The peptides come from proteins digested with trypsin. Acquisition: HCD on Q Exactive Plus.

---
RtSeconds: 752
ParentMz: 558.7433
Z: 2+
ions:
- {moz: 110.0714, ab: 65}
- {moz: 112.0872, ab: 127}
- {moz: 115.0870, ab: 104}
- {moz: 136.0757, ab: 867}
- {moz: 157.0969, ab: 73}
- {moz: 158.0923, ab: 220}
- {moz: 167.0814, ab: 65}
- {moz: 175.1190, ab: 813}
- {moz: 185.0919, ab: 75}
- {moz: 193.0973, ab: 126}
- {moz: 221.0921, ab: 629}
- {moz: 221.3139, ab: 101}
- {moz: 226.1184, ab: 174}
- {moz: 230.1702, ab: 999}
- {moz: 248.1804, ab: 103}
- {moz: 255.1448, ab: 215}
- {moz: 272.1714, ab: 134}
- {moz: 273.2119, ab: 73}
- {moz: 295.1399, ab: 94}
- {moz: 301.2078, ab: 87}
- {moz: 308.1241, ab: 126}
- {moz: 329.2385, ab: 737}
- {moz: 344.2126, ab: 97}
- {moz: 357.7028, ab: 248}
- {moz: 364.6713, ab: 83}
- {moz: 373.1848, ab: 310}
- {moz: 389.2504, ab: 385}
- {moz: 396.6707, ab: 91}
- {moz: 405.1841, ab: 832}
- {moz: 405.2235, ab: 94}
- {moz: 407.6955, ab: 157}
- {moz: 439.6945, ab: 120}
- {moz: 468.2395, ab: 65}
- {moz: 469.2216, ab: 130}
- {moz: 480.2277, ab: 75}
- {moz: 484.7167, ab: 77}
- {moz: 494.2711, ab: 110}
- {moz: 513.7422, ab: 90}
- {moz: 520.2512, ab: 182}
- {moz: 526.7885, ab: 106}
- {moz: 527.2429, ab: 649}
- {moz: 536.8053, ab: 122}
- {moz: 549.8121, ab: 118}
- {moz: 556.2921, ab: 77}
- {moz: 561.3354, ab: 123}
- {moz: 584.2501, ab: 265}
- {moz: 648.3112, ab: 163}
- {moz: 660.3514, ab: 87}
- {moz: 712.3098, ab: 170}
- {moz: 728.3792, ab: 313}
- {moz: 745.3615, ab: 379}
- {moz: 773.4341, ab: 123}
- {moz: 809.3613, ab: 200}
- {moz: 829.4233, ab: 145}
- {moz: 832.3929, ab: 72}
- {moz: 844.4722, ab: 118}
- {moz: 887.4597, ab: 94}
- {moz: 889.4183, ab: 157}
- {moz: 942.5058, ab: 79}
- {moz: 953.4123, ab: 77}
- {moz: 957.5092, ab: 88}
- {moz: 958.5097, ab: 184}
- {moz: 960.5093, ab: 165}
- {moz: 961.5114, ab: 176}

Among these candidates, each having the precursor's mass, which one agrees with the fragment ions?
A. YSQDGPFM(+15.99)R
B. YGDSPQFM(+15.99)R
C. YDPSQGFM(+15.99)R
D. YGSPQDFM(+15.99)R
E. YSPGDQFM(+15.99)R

D, i.e. YGSPQDFM(+15.99)R. b and y ions with a match: 3 for A, 4 for B, 3 for C, 8 for D and 5 for E.

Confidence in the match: confident
Fragment assignments:
175.12 y1
469.22 y3
584.25 y4
712.31 y5
809.36 y6
953.41 y8
221.09 b2
308.12 b3
158.09 y1-NH3
405.22 y3-CH4SO
520.25 y4-CH4SO
648.31 y5-CH4SO
745.36 y6-CH4SO
396.67 y6-NH3 2+
832.39 y7-CH4SO
439.69 y7-H2O 2+
889.42 y8-CH4SO
193.10 a2
112.09 Imm-R-NH3
136.08 Imm-Y